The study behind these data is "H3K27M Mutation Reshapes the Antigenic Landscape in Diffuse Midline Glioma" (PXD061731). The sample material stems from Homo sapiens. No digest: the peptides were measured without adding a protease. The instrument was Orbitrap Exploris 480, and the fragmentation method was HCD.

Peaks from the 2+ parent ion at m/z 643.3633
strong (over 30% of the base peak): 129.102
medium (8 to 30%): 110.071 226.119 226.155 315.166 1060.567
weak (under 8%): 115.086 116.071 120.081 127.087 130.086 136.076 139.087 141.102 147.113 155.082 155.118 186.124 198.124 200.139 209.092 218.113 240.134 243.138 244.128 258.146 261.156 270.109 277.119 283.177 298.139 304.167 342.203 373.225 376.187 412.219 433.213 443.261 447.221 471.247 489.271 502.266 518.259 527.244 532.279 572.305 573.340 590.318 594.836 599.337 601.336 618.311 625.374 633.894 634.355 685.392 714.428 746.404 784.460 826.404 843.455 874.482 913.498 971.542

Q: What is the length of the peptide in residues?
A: Residues: 11.

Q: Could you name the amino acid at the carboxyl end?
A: That is alanine (A).

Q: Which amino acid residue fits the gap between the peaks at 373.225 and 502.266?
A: gap=129.041; residue=glutamate (E); residue mass=129.043

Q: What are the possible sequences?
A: PKFEVIEKPQA
Confidence: 0.99

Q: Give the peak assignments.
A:
ion	m/z
y2	218.113
y3	315.166
y4	443.261
y5	572.305
y6	685.392
y7	784.460
y8	913.498
y9	1060.567
y10^2	594.836
b2	226.155
b3	373.225
b4	502.266
b5	601.336
b7	843.455
y3-17	298.139
b10-17^2	590.318
a5	573.340
parent-18^2	634.355
int EVI	342.203
int FEV	376.187
int EVIE	471.247
int FEVI	489.271
F immonium	120.081

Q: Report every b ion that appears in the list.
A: b2, b3, b4, b5 and b7.

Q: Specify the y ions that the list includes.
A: y2, y3, y4, y5, y6, y7, y8, y9 and y10.

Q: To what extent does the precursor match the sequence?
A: A theoretical m/z of 643.3612 puts the error at +3.3 ppm.

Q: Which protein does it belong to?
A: ATP synthase peripheral stalk subunit F6, mitochondrial (ATP5PF, P18859), residues 98 to 108.